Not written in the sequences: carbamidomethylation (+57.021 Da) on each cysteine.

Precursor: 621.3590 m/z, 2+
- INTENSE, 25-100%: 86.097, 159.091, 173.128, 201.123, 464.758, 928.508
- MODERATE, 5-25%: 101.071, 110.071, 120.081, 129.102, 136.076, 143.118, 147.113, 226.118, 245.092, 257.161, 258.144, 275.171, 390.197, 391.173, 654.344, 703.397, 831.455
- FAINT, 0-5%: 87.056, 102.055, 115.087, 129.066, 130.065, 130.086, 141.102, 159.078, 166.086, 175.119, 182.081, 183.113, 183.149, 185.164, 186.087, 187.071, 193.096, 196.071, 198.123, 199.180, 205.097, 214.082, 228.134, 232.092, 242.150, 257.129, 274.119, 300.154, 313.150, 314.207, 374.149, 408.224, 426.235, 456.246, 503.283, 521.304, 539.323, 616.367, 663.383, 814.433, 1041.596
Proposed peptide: SLLPQSLLDQK
Estimated confidence: secure
Other possibilities: nothing close
PTMs: none | Precursor error: +0.6 ppm | Share of listed intensity explained: 70% | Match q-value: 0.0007 | Measured neutral mass: 1240.703 Da | Cleavage: one end was not made by the enzyme
Interpreted peaks: [(86.097, "Imm-L/I"), (101.071, "Imm-Q"), (129.102, "y1-H2O"), (130.086, "y1-NH3"), (147.113, "y1"), (173.128, "a2"), (183.113, "b2-H2O"), (198.123, "internal-PQ-CO"), (201.123, "b2"), (226.118, "internal-PQ"), (257.161, "y2-H2O"), (258.144, "y2-NH3"), (275.171, "y2"), (313.150, "internal-PQS"), (314.207, "b3"), (390.197, "y3"), (426.235, "internal-LPQS"), (456.246, "y8-NH3 2+"), (464.758, "y8 2+"), (503.283, "y4"), (521.304, "y9 2+"), (539.323, "b5"), (616.367, "y5"), (654.344, "internal-PQSLLD"), (703.397, "y6"), (814.433, "y7-NH3"), (831.455, "y7"), (928.508, "y8"), (1041.596, "y9")]

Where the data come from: Sample conditions: material: liver. The proteins were cleaved with trypsin. MS/MS fragmentation: HCD.